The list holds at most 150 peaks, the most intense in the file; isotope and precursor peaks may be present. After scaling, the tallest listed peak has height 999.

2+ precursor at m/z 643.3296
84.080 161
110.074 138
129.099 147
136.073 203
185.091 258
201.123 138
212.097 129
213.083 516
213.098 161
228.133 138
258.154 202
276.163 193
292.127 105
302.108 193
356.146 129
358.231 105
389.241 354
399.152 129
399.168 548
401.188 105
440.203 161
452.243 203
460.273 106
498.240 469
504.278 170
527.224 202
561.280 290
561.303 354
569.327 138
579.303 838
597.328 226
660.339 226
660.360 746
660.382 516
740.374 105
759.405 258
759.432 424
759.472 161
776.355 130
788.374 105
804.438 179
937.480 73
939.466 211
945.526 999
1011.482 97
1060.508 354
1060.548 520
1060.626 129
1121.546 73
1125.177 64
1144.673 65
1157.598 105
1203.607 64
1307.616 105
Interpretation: GAPDWVVGDLEK [0.99]
Mods: none; Theoretical neutral mass: 1284.6350 Da; Share of listed intensity explained: 48%; Cleavages seen: 9 of 11; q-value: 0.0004; Protein match: LPP20 lipoprotein (lpp20, P0A0V0); Species: Helicobacter pylori; Stretches of unproven order: G1-A2, E11-K12
Ions assigned: 84.08 immonium K-NH3, 276.16 y2, 389.24 y3, 399.17 int(PDW), 401.19 int(DWV), 498.24 int(PDWV), 504.28 y4, 527.22 b5, 561.28 y5, 579.30 y10^2, 660.36 y6, 759.43 y7, 945.53 y8, 1060.55 y9, 1121.55 b11-H2O, 1157.60 y10

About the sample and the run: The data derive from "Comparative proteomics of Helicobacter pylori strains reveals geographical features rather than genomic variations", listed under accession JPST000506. Conditions of this sample: organism: Helicobacter pylori. Proteins were proteolysed with trypsin.